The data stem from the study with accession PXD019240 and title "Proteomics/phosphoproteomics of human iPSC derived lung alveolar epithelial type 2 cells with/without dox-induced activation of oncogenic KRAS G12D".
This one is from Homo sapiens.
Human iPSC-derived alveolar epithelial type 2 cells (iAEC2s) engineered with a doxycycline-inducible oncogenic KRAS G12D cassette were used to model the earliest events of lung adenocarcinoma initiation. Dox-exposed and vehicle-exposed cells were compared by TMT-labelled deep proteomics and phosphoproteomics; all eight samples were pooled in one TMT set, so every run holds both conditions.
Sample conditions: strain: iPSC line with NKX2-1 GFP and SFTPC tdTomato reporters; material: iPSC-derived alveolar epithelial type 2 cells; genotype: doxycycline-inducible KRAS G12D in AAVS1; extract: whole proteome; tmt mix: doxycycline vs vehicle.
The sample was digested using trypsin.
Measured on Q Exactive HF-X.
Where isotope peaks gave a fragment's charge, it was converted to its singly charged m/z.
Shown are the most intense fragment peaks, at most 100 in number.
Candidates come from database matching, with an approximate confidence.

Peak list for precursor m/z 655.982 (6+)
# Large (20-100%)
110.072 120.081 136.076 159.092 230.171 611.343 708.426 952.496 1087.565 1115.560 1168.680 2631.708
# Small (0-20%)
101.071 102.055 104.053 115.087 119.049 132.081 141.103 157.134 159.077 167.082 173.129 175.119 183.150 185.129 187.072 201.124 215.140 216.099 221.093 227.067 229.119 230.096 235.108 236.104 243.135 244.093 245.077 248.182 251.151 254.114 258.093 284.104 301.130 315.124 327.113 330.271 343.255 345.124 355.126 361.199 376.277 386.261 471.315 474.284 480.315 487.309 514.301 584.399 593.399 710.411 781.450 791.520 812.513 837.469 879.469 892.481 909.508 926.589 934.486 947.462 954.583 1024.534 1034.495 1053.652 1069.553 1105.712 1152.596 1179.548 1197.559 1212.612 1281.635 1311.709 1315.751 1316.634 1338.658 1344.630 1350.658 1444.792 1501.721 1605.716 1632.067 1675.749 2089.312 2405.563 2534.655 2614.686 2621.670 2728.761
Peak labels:
952.496,b6
159.092,Imm-W
136.076,Imm-Y
1115.560,b7
230.171,whole tag
611.343,y4
1087.565,a7
708.426,b4
110.072,Imm-H
175.119,y1
102.055,Imm-E
480.315,b2
361.199,y2
1338.658,y11
837.469,b5
474.284,y3
781.450,y6
343.255,b1
1281.635,y10
201.124,int SL
710.411,y5
909.508,y7
1024.534,y8
159.077,int GE-CO
1501.721,y12
593.399,b3
327.113,int PC(cam)S-H2O
101.071,Imm-Q
258.093,int PC(cam)
251.151,int HL
244.093,int QD
892.481,y7-NH3
173.129,int SL-CO
245.077,int DE
230.096,int PC(cam)-CO
1212.612,b8
187.072,int GE
934.486,b6-H2O
345.124,int PC(cam)S
229.119,int LD
301.130,int NW
221.093,int YG
216.099,int NT
1152.596,y9
227.067,int DE-H2O
Plausible peptides:
#1 (tmt)-LHLDEDYPC(cam)SLVGNWNTWYGEQDQAVHLWR (near certain)
Modified residues: a TMT 6/10/11-plex tag on the N-terminus and carbamidomethylation on C9 | Formula: C175[13C]4H253N46[15N]O52S | Matched intensity: 62% | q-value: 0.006 | Stretches of unproven order: C9-W18